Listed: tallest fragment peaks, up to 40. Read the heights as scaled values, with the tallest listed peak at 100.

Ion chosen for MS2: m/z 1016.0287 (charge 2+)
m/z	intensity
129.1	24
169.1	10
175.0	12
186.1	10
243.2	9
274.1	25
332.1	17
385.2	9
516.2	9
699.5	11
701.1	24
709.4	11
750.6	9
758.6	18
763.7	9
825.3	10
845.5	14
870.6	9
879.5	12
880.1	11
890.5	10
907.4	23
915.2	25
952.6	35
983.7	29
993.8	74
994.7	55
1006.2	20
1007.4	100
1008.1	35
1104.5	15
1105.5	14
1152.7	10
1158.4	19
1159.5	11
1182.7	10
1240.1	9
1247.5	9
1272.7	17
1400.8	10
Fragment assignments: 332.1 -> y3 +NAK, 845.5 -> y7, 1272.7 -> y11, 1400.8 -> y12 +K, 701.1 -> y12++, 758.6 -> y13++ +D, 879.5 -> y15++ +LE, 915.2 -> y16++ +A, 274.1 -> b3 +MAA, 516.2 -> b5 +LE, 907.4 -> b16++, 129.1 -> y1-H2O, 870.6 -> y15-H2O++, 175.0 -> a2, 1007.4 -> parent-H2O++
Assignment: MAALEDKNSLLREVENAK - 0.99
PTMs: none; Molecular formula: C85H147N25O30S; Matched intensity: 43%; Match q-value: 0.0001; Organism: Mus musculus; Precursor neutral mass: 2030.043 Da; Order not shown by the fragments: M1-A2, L4-E5, N8-L11, R12-E15, A17-K18

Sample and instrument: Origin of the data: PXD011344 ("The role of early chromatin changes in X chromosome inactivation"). Taxonomy: Mus musculus. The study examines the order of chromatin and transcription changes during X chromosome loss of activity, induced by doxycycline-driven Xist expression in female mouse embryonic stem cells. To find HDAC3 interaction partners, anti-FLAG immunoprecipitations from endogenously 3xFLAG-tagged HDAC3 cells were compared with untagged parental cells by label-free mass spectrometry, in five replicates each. Sample details: strain: TX1072 female embryonic stem cell line or derived clone; material: embryonic stem cell nuclear extract; extract: anti-FLAG immunoprecipitation, on-bead digest. Enzyme: trypsin. Data were collected with HCD fragmentation on Orbitrap Fusion. Low-resolution MS/MS; allow 0.5 m/z on fragment masses.